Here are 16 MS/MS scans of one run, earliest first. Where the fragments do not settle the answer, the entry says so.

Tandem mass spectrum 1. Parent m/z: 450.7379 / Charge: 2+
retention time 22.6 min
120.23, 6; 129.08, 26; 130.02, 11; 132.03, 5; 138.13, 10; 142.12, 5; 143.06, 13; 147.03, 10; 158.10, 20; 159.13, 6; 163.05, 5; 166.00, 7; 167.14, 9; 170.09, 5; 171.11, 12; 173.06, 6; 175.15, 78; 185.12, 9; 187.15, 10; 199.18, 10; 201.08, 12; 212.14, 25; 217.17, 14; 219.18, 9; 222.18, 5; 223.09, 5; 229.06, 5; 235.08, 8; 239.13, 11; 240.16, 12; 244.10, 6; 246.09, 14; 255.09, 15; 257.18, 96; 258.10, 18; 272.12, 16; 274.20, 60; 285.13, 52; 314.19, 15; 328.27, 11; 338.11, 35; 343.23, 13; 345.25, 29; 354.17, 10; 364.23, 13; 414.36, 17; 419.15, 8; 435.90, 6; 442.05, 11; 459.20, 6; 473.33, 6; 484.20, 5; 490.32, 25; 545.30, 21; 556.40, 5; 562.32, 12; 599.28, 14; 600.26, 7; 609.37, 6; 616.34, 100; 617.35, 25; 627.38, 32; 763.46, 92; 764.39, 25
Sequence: HFAAEAVR, near certain
Precursor mass error: -0.1 ppm; Share of listed intensity explained: 59%; Measured neutral mass: 899.461 Da
Peak identities: 175.15 = y1 | 274.20 = y2 | 345.25 = y3 | 545.30 = y5 | 616.34 = y6 | 763.46 = y7 | 285.13 = b2 | 556.40 = b5 | 627.38 = b6 | 158.10 = y1-NH3 | 338.11 = b3-H2O | 609.37 = b6-H2O | 257.18 = a2 | 328.27 = a3 or y3-NH3 | 599.28 = a6 or y6-NH3 | 120.23 = imm. F | 617.35 = y6 iso1 | 764.39 = y7 iso1

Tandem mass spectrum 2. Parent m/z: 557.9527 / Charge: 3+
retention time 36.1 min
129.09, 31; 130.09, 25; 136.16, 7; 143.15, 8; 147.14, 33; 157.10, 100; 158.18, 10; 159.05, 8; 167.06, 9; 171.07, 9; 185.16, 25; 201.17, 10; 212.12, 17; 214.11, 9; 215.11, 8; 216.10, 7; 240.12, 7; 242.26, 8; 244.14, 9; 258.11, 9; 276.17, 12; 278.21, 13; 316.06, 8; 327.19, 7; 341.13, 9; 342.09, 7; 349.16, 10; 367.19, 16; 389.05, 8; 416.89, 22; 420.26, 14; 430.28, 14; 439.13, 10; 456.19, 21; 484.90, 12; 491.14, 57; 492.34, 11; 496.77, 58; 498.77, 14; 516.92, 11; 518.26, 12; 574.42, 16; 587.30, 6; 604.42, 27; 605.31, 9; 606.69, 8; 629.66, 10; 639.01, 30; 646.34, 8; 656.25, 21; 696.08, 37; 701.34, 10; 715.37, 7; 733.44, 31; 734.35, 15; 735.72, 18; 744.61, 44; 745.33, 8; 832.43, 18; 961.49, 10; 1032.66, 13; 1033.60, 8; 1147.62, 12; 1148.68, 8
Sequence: ALPNEDAEVSKEIEK, near certain
Precursor mass error: -0.0 ppm; Share of listed intensity explained: 56%; Source protein: Dihydrolipoyl dehydrogenase (lpd, I7FX95); Protein positions: 206-220; Measured neutral mass: 1670.836 Da
Peak identities: 147.14 = y1 | 276.17 = y2 | 389.05 = y3 | 518.26 = y4 | 646.34 = y5 | 733.44 = y6 | 367.19 = y6++ | 832.43 = y7 | 416.89 = y7++ | 961.49 = y8 | 1032.66 = y9 | 516.92 = y9++ | 1147.62 = y10 | 574.42 = y10++ | 639.01 = y11++ | 696.08 = y12++ | 744.61 = y13++ | 496.77 = y13+++ | 185.16 = b2 | 129.09 = y1-H2O | 258.11 = y2-H2O | 715.37 = y6-H2O | 167.06 = b2-H2O | 157.10 = a2 | 734.35 = y6 iso1 | 1033.60 = y9 iso1 | 1148.68 = y10 iso1

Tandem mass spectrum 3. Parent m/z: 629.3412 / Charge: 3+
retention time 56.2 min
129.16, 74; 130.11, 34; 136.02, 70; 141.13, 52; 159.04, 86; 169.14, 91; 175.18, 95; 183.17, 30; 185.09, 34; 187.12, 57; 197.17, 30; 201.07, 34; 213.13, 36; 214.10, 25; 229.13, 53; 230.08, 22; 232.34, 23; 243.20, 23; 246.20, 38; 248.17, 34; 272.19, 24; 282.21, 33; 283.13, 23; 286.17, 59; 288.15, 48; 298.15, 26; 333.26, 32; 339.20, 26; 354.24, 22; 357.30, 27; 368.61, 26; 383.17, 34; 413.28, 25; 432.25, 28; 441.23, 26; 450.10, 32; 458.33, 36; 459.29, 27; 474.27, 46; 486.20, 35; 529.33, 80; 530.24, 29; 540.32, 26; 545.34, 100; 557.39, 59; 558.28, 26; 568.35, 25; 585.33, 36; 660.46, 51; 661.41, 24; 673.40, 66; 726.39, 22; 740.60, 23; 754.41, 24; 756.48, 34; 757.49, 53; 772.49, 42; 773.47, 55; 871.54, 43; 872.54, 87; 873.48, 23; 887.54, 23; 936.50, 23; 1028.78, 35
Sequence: GEPVNKEPVYIMPAITK, near certain
Precursor mass error: -0.1 ppm; Share of listed intensity explained: 29%; Source protein: D-threitol-binding protein (thpA, A0QYB5); Protein positions: 288-304; Measured neutral mass: 1885.002 Da
Peak identities: 248.17 = y2 | 432.25 = y4 | 529.33 = y5 | 660.46 = y6 | 773.47 = y7 | 936.50 = y8 | 187.12 = b2 | 383.17 = b4 | 754.41 = b7 | 557.39 = b10++ | 129.16 = y1-H2O | 159.04 = a2 | 726.39 = a7 | 136.02 = imm. Y | 530.24 = y5 iso1 | 661.41 = y6 iso1

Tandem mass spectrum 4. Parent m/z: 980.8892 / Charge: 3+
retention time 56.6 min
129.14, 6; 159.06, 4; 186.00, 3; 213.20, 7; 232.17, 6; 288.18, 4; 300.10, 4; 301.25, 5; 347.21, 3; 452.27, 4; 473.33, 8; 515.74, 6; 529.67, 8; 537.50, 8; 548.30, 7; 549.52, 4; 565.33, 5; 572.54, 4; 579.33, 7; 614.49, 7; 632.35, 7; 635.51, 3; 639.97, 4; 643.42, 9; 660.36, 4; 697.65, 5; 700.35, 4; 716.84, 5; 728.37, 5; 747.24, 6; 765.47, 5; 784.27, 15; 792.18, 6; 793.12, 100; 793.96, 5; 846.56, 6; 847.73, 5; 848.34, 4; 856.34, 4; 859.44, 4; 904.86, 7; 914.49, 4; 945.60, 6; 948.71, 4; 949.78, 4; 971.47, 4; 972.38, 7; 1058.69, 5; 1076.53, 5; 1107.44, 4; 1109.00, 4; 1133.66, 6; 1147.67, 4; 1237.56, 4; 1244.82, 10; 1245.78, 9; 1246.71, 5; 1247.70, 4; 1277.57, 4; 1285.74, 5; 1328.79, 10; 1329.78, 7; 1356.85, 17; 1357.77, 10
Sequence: YKRGELVVIVAGAPPGTVGSTNLIHVHR, very likely
Precursor mass error: +0.0 ppm; Share of listed intensity explained: 45%; Source protein: Pyruvate kinase (pyk, I7GAS3); Protein positions: 439-466; Measured neutral mass: 2939.646 Da
Peak identities: 548.30 = y4 | 1076.53 = y9 | 1133.66 = y10 | 793.12 = y15++ | 846.56 = b7 | 945.60 = b8 | 473.33 = b8++ | 1058.69 = b9 | 1285.74 = b12 | 1356.85 = b13 | 1328.79 = a13 | 643.42 = y5-H2O or b12++ | 784.27 = y15-H2O++ or y15-NH3++ | 1357.77 = b13 iso1

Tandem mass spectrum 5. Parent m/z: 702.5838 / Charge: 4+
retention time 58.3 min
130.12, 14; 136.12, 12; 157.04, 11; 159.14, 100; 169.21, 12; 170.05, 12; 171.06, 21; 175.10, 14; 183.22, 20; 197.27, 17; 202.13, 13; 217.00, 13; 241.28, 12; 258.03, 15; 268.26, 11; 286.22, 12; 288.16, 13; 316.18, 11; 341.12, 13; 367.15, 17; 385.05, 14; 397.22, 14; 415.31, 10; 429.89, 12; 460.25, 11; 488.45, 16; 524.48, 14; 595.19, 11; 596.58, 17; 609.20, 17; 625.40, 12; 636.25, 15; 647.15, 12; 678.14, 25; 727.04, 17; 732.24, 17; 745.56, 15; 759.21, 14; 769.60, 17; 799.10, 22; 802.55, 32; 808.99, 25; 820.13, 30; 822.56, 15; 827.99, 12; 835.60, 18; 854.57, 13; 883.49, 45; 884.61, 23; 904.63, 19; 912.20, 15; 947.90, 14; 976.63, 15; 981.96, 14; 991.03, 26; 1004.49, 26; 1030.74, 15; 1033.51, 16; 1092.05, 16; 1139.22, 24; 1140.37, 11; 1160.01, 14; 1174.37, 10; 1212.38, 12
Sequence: VDGIVPPDVMPYTFGGNWFADAPADR, toss-up
Measured neutral mass: 2806.306 Da
Peak identities: 175.10 = y1 | 1212.38 = y22++ | 385.05 = b4 | 157.04 = y1-H2O | 367.15 = b4-H2O | 136.12 = imm. Y | 159.14 = imm. W

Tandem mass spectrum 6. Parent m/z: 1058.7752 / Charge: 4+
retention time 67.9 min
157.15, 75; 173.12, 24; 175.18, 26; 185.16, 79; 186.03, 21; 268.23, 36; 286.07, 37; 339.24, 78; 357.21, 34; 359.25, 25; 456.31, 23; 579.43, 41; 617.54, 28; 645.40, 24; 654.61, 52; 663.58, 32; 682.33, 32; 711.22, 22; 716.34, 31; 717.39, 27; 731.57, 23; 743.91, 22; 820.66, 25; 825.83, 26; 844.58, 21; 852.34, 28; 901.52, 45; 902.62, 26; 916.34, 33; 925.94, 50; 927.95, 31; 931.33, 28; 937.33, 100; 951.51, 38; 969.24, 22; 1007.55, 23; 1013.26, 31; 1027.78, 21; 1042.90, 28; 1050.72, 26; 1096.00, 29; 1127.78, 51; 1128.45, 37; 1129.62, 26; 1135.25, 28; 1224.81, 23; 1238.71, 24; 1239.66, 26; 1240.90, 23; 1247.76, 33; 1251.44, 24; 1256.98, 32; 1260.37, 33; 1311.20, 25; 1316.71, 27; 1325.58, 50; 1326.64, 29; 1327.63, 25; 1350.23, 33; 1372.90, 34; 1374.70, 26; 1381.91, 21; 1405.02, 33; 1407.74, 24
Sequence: ALTAVSDQTHITSVPSIEQGNNDSHAIGLGQM(ox)NLHGYLAR, very likely
Precursor mass error: +0.0 ppm; Share of listed intensity explained: 43%; Source protein: Ribonucleoside-diphosphate reductase subunit alpha 1 (nrdE1, P0CG99); Protein positions: 449-488; Measured neutral mass: 4231.072 Da
Peak identities: 175.18 = y1 | 359.25 = y3 | 579.43 = y5 | 716.34 = y6 | 1127.78 = y21++ | 1405.02 = y26++ | 1316.71 = y37+++ | 1350.23 = y38+++ | 185.16 = b2 | 286.07 = b3 | 357.21 = b4 | 456.31 = b5 | 1238.71 = b12 | 1325.58 = b13 | 663.58 = b13++ | 925.94 = b18++ | 1135.25 = b33+++ | 268.23 = b3-H2O | 339.24 = b4-H2O | 1007.55 = b10-NH3 | 1407.74 = b14-NH3 | 157.15 = a2 or y1-H2O | 1224.81 = b24-H2O++ or y34-H2O+++ | 1326.64 = b13 iso1

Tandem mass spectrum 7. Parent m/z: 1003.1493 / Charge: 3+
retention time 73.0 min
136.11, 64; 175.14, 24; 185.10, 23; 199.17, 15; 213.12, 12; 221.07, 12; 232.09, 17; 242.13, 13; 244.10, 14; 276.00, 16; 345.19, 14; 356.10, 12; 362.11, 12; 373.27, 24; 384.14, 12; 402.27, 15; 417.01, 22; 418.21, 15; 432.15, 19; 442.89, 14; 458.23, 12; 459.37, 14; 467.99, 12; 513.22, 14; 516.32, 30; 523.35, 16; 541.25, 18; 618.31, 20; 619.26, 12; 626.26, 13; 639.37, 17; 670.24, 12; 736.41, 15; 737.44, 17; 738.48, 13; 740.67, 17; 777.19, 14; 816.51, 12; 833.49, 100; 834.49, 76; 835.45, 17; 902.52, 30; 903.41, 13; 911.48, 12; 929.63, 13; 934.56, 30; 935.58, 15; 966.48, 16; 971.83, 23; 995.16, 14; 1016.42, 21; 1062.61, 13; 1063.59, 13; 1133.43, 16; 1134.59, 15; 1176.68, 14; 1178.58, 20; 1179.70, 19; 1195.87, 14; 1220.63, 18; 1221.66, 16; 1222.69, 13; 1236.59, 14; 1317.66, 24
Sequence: RSEPAPTYLYGYGGFQSAQTPGYGGGIGR, near certain
Precursor mass error: +0.0 ppm; Share of listed intensity explained: 44%; Source protein: Prolyl oligopeptidase family protein (MSMEG_0899, A0QQW4); Protein positions: 434-462; Measured neutral mass: 3006.426 Da
Peak identities: 175.14 = y1 | 232.09 = y2 | 402.27 = y4 | 459.37 = y5 | 516.32 = y6 | 736.41 = y8 | 833.49 = y9 | 934.56 = y10 | 467.99 = y10++ | 1062.61 = y11 | 1220.63 = y13 | 777.19 = y16++ | 244.10 = b2 | 373.27 = b3 | 541.25 = b5 | 902.52 = b8 | 1178.58 = b10 | 618.31 = b11++ | 345.19 = y3 or a3 | 136.11 = imm. Y | 903.41 = b8 iso1 | 935.58 = y10 iso1 | 1221.66 = y13 iso1

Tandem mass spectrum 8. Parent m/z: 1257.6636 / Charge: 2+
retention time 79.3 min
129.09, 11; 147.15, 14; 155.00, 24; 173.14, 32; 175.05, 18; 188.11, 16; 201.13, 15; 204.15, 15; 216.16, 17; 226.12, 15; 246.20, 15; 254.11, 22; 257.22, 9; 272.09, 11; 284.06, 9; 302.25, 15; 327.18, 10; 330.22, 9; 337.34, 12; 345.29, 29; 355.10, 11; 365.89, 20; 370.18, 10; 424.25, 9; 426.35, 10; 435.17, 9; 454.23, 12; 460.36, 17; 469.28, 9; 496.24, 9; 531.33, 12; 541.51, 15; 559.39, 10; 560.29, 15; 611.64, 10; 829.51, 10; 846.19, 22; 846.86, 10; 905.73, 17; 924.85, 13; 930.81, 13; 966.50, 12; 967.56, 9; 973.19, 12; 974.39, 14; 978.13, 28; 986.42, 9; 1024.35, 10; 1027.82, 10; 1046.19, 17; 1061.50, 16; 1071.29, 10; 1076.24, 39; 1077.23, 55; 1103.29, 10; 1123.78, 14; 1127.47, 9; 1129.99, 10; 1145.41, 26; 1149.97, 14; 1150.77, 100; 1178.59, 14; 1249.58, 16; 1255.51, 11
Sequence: NTPGVTGFVGATSRPSPLSLDDVVK, very likely
Precursor mass error: +0.0 ppm; Share of listed intensity explained: 15%; Source protein: Transcription termination/antitermination protein NusG (nusG, A0QS44); Protein positions: 166-190; Measured neutral mass: 2513.313 Da
Peak identities: 147.15 = y1 | 246.20 = y2 | 345.29 = y3 | 460.36 = y4 | 973.19 = y19++ | 216.16 = b2 | 370.18 = b4 | 469.28 = b5 | 129.09 = y1-H2O | 327.18 = y3-H2O | 188.11 = a2

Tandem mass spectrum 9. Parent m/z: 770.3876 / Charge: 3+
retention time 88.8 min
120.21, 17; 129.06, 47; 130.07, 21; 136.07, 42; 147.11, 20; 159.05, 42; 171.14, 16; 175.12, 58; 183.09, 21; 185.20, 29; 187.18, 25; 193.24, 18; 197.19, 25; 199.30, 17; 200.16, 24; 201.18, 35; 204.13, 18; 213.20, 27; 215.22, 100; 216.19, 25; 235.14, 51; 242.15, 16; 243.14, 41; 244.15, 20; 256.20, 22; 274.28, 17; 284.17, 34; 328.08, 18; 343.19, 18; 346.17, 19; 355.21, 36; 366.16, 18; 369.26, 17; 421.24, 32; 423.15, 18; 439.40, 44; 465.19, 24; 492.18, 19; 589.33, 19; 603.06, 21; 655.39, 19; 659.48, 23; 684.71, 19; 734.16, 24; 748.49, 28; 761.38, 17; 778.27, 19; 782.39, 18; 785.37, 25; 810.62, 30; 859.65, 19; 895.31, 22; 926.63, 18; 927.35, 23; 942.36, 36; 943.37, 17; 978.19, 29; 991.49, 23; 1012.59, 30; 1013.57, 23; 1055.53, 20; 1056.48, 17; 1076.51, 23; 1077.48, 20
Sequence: ELLTAYADDIKGM(ox)SPVEWVR, very likely
Precursor mass error: +0.0 ppm; Share of listed intensity explained: 31%; Source protein: acyl-CoA oxidase (MSMEG_4474, A0R0Q9); Protein positions: 433-452; Measured neutral mass: 2308.141 Da
Peak identities: 175.12 = y1 | 274.28 = y2 | 589.33 = y4 | 785.37 = y6 | 1076.51 = y9 | 603.06 = y10++ | 659.48 = y11++ | 927.35 = y16++ | 243.14 = b2 | 256.20 = y2-H2O | 215.22 = a2 | 439.40 = b8++ or b4-H2O | 136.07 = imm. Y | 159.05 = imm. W | 1077.48 = y9 iso1

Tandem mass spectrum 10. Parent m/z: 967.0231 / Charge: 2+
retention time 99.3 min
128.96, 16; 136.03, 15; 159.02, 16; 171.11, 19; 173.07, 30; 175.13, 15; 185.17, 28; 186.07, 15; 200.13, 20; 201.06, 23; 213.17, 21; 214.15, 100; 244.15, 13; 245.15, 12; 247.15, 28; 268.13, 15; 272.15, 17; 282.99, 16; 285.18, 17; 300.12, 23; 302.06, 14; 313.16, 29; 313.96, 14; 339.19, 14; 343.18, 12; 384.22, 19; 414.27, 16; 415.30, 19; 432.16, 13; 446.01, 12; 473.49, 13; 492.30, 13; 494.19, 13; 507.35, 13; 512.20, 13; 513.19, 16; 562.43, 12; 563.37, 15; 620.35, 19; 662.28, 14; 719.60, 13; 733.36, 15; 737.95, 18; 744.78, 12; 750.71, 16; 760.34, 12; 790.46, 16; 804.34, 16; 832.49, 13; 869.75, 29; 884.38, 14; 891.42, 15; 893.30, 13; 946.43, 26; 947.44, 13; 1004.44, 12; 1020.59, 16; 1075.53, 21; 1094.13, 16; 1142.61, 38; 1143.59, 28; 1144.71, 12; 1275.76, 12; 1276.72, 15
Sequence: VNVAEGDVIQAGHLIAVID, very likely
Precursor mass error: +0.0 ppm; Share of listed intensity explained: 18%; Source protein: Biotinylated protein TB7.3 homolog (MSMEG_1917, Q9XCD6); Protein positions: 53-71; Measured neutral mass: 1932.032 Da
Peak identities: 247.15 = y2 | 214.15 = b2 | 313.16 = b3 | 384.22 = b4 | 513.19 = b5 | 285.18 = a3

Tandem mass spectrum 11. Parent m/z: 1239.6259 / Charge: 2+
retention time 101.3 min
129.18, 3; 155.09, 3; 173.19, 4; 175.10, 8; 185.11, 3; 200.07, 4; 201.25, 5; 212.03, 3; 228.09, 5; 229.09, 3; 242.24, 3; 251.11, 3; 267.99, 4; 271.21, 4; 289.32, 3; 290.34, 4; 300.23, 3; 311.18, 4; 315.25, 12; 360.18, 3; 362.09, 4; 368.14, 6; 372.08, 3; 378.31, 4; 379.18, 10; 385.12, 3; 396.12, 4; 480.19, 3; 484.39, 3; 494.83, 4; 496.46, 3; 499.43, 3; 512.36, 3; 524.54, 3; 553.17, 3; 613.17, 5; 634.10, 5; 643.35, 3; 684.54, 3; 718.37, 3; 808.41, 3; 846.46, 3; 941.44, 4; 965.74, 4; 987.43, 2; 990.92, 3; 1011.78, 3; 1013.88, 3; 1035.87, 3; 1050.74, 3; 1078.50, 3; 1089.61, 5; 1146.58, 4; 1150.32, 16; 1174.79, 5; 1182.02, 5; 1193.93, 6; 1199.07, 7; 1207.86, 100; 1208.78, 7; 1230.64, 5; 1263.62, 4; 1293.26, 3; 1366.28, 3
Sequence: DIRVEFQSGGPGAPALYLLDGM(ox)R, very likely
Precursor mass error: -0.0 ppm; Share of listed intensity explained: 13%; Source protein: Esterase (MSMEI_6230, I7GFQ8); Protein positions: 64-86; Measured neutral mass: 2477.237 Da
Peak identities: 175.10 = y1 | 379.18 = y3 | 385.12 = b3 | 484.39 = b4 | 1089.61 = b10 | 362.09 = y3-NH3 | 1146.58 = y10-H2O | 368.14 = b3-NH3 | 201.25 = a2

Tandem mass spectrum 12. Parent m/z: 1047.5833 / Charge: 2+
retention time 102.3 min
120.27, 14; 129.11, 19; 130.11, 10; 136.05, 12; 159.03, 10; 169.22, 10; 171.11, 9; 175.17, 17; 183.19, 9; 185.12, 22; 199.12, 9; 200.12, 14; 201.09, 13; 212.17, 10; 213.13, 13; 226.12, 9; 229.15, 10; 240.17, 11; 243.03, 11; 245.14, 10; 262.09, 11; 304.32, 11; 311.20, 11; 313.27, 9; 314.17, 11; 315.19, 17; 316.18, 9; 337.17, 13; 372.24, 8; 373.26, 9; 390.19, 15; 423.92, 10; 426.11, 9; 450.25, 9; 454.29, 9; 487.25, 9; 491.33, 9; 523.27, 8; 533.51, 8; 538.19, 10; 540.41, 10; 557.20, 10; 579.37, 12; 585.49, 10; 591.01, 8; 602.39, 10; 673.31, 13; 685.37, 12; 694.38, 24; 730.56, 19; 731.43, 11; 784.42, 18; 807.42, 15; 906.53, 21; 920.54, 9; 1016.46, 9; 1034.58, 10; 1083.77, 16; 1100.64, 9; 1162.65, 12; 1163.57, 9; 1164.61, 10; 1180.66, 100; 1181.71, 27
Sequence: LVFNQAGALPPAALEDLVQK, very likely
Precursor mass error: -0.0 ppm; Share of listed intensity explained: 35%; Source protein: Thioredoxin (trx, A0QX15); Protein positions: 83-102; Measured neutral mass: 2093.152 Da
Peak identities: 487.25 = y4 | 1083.77 = y10 | 1180.66 = y11 | 591.01 = y11++ | 213.13 = b2 | 673.31 = b6 | 730.56 = b7 | 129.11 = y1-H2O | 784.42 = b8-NH3 | 185.12 = a2 | 602.39 = y5 or b5 | 1162.65 = b12-NH3 or y11-H2O | 120.27 = imm. F | 1181.71 = y11 iso1

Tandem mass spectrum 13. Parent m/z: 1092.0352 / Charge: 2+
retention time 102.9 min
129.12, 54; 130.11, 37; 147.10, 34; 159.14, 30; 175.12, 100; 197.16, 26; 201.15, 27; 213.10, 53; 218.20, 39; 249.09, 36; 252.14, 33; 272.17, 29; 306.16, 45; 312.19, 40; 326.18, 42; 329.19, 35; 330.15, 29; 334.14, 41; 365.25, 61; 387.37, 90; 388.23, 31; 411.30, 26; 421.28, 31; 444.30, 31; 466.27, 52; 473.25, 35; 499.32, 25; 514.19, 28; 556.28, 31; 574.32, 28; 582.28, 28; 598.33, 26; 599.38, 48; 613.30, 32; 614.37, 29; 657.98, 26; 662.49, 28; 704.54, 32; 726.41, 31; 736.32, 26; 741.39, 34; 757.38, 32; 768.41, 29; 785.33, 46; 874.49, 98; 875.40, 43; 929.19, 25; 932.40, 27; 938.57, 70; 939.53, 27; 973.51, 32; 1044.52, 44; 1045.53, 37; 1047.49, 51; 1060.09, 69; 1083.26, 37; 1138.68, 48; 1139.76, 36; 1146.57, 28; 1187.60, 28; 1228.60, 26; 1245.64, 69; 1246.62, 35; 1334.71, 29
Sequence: WFSINHFDVVPDLM(ox)TFAK, near certain
Precursor mass error: +0.0 ppm; Share of listed intensity explained: 37%; Source protein: Adenosylmethionine--8-amino-7-oxononanoate transaminase (MSMEG_2450, A0QV52); Protein positions: 276-293; Measured neutral mass: 2182.056 Da
Peak identities: 147.10 = y1 | 218.20 = y2 | 365.25 = y3 | 466.27 = y4 | 613.30 = y5 | 726.41 = y6 | 938.57 = y8 | 334.14 = b2 | 421.28 = b3 | 785.33 = b6 | 932.40 = b7 | 1047.49 = b8 | 1146.57 = b9 | 1245.64 = b10 | 129.12 = y1-H2O | 201.15 = y2-NH3 | 768.41 = b6-NH3 | 1228.60 = b10-NH3 | 306.16 = a2 | 757.38 = a6 | 1083.26 = precursor-H2O++ | 939.53 = y8 iso1 | 1246.62 = b10 iso1

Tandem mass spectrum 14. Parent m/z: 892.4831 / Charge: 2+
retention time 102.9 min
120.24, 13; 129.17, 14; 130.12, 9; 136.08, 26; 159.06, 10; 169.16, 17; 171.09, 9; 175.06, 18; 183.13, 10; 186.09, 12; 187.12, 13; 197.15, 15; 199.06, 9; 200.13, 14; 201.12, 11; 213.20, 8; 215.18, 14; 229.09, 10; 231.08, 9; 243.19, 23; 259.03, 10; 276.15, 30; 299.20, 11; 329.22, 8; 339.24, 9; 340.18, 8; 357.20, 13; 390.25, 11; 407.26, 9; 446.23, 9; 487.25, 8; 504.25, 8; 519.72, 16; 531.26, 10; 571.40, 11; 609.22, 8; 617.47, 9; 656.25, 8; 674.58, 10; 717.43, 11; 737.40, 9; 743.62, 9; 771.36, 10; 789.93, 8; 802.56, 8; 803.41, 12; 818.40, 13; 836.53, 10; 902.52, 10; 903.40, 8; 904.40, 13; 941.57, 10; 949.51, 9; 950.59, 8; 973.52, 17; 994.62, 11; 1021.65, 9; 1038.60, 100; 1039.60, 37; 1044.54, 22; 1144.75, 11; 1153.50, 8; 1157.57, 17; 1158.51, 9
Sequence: IEFQLDPPTGDIGLLR, near certain
Precursor mass error: +0.0 ppm; Share of listed intensity explained: 29%; Source protein: Glutamine-dependent NAD(+) synthetase (nadE, I7GDU2); Protein positions: 306-321; Measured neutral mass: 1782.952 Da
Peak identities: 175.06 = y1 | 571.40 = y5 | 743.62 = y7 | 941.57 = y9 | 1038.60 = y10 | 1153.50 = y11 | 243.19 = b2 | 390.25 = b3 | 215.18 = a2 | 120.24 = imm. F | 1039.60 = y10 iso1

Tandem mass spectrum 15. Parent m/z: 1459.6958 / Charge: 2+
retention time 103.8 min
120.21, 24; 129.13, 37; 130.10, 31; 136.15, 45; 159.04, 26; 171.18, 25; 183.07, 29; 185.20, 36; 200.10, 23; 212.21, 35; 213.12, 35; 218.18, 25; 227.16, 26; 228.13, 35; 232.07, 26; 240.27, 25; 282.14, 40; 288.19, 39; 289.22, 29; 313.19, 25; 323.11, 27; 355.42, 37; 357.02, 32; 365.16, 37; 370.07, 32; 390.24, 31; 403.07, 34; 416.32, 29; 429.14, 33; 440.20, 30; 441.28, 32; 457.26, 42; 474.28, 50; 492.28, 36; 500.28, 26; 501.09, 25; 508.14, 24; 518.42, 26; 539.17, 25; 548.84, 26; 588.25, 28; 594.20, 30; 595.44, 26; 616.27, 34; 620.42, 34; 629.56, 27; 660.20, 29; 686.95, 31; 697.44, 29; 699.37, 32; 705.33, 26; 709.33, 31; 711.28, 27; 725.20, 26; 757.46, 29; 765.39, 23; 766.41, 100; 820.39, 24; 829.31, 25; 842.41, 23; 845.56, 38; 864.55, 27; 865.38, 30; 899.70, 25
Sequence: IVSFDAAGGWNIEEEGYQSVGSGSIFAK, toss-up
Measured neutral mass: 2917.377 Da
Peak identities: 218.18 = y2 | 365.16 = y3 | 709.33 = y7 | 766.41 = y8 | 865.38 = y9 | 129.13 = y1-H2O | 200.10 = y2-H2O | 282.14 = b3-H2O | 429.14 = b4-H2O | 185.20 = a2 | 120.21 = imm. F | 136.15 = imm. Y | 159.04 = imm. W

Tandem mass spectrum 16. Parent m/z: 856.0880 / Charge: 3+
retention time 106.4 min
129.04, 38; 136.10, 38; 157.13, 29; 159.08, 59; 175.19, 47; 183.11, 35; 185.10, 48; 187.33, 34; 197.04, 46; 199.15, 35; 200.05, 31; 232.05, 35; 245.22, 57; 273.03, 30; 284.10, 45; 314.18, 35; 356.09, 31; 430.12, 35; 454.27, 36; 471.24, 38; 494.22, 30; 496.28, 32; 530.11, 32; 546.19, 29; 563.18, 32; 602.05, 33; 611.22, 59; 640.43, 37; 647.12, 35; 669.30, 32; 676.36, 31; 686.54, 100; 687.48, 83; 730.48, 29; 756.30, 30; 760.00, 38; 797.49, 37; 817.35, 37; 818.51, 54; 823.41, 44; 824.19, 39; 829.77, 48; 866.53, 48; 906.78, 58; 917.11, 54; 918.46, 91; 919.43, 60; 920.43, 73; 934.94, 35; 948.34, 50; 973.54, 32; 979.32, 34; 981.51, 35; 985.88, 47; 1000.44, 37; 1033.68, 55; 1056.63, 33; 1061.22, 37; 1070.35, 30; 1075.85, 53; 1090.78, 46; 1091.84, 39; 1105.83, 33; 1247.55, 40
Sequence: KGDGFEGLWDDVESITMPTTLVR, very likely
Precursor mass error: +0.0 ppm; Share of listed intensity explained: 22%; Source protein: Hydrolase (MSMEG_6906, A0R7G7); Protein positions: 227-249; Measured neutral mass: 2565.242 Da
Peak identities: 175.19 = y1 | 686.54 = y6 | 817.35 = y7 | 918.46 = y8 | 1247.55 = y11 | 611.22 = b11++ | 1090.78 = b20++ | 157.13 = y1-H2O | 273.03 = a3 | 159.08 = imm. W | 919.43 = y8 iso1

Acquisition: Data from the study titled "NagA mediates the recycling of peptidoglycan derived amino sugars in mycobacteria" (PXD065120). The sample originates from Mycolicibacterium smegmatis. Whole-cell proteomics of Mycobacterium smegmatis wild type and a nagA deletion mutant grown in 7H9 medium to mid-exponential phase. The study asks how loss of the GlcNAc-6-P deacetylase NagA changes cell wall related protein abundance. Conditions of this sample: material: whole cells; medium: Middlebrook 7H9; time: mid-exponential phase (OD600 0.8); genotype: nagA deletion mutant. Protease for the digest: trypsin. Acquired on Orbitrap Fusion. The fragment scans are low resolution (about ±0.5 m/z).